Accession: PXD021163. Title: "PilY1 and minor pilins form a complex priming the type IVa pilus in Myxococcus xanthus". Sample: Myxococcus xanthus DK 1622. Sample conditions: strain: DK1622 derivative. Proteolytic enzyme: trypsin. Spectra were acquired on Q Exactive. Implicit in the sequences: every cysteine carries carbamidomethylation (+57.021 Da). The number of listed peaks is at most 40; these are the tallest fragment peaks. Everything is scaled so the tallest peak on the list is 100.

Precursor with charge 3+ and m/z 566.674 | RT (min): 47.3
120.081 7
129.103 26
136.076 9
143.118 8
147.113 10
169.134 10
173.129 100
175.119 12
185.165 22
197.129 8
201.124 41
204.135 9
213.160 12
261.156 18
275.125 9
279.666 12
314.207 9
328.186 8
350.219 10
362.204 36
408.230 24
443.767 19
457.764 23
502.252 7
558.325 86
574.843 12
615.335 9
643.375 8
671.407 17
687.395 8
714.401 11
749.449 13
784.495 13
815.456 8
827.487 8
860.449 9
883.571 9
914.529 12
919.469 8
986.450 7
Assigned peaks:
147.113	y(1) +K
204.135	y(2) +G
261.156	y(3) +G
362.204	y(4) +T
558.325	y(6) +PV
279.666	y(6)++
671.407	y(7) +I
784.495	y(8) +I
574.843	y(11)++ +HQV
643.375	y(12)++ +H
749.449	y(14)++ +LV
201.124	b(2) +SL
314.207	b(3) +L
687.395	b(6) +VHH
815.456	b(7) +Q
408.230	b(7)++
914.529	b(8) +V
457.764	b(8)++
129.103	y(1)-H2O
173.129	a(2)
169.134	internal PV-CO
185.165	internal LV-CO
197.129	internal PV
213.160	internal LV
275.125	internal HH
350.219	internal LVH
502.252	internal VHHQ
Match: SLLVHHQVIIPVTGGK, probability 0.99
Formula: C78H132N22O20
Calculated monoisotopic mass: 1696.9988 Da
From protein: Secondary thiamine-phosphate synthase enzyme (MXAN_2547, Q1D9A7)
Location: 93-108
Taxon: Myxococcus xanthus